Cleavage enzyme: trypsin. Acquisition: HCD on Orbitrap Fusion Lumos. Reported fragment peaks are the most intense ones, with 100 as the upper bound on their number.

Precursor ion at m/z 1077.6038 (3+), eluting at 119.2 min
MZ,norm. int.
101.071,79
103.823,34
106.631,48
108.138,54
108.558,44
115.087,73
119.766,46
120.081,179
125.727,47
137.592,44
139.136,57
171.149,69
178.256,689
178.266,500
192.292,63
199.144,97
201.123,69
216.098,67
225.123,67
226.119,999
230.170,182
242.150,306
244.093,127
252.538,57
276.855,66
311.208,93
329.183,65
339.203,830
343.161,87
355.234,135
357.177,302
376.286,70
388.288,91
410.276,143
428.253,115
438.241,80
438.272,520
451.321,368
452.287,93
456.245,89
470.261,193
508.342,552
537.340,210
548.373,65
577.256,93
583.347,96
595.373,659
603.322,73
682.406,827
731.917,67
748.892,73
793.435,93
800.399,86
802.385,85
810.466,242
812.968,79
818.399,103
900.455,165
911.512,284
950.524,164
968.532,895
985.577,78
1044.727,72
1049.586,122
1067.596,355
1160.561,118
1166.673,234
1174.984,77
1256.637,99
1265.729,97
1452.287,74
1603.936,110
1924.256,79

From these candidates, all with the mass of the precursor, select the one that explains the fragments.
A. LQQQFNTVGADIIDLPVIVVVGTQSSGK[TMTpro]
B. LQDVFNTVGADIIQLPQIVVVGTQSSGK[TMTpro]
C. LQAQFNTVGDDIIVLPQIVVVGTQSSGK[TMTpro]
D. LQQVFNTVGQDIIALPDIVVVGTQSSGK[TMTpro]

The answer is B, LQDVFNTVGADIIQLPQIVVVGTQSSGK[TMTpro].

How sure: near certain
Peak annotations:
  101.071 immonium Q
  120.081 immonium F
  171.149 VV-28 internal
  199.144 VV internal
  201.123 TV internal
  216.098 NT internal
  225.123 b2-17
  226.119 PQ internal
  242.150 b2
  244.093 QD internal
  329.183 a3
  339.203 QLP internal
  343.161 QDV internal
  355.234 IIQ internal
  357.177 b3
  428.253 a4
  438.272 PQIV internal
  451.321 y1
  452.287 IQLP internal
  456.245 b4
  470.261 DIIQ internal
  508.342 y2
  537.340 PQIVV internal
  595.373 y3
  682.406 y4
  793.435 y5-17
  800.399 b7-18
  810.466 y5
  818.399 b7
  900.455 b8-17
  911.512 y6
  950.524 y7-18
  968.532 y7
  1049.586 y8-18
  1067.596 y8
  1160.561 b11
  1166.673 y9
  1265.729 y10
  1603.936 y13